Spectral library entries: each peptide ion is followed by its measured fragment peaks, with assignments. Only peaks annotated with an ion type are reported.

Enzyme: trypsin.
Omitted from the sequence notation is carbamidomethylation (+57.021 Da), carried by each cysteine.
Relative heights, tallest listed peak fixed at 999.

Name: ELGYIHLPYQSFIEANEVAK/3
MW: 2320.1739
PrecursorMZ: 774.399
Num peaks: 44
207.113 187 int SF-CO
215.139 899 a2
218.150 239 y2
223.156 114 int IH-CO
225.123 165 b2-H2O
235.107 97 int SF
243.134 238 b2
244.093 143 int NE
251.150 262 int IH
297.120 77 int EAN-H2O
300.156 71 b3
315.130 167 int EAN
317.218 174 y3
343.161 120 int NEV
364.234 162 int IHL
389.182 127 int PYQ
414.202 108 int ANEV
444.171 127 int EANE
445.211 100 b4-H2O
446.259 104 y4
463.215 66 b4
471.235 200 int GYIH
560.306 204 y5
631.341 586 y6
695.352 392 b6-H2O
713.362 145 b6
742.380 107 y7-H2O
760.383 999 y7
798.450 71 a7
808.435 760 b7-H2O
826.447 371 b7
873.468 782 y8
905.485 121 b8-H2O
1020.538 246 y9
1068.550 273 b9-H2O
1086.567 121 b9
1107.566 445 y10
1196.607 89 b10-H2O
1218.608 65 y11-NH3
1283.637 130 b11-H2O
1301.652 65 b11
1302.658 67 b11 isotope
1430.713 61 b12-H2O
1495.748 235 y13
How sure: near certain, 99%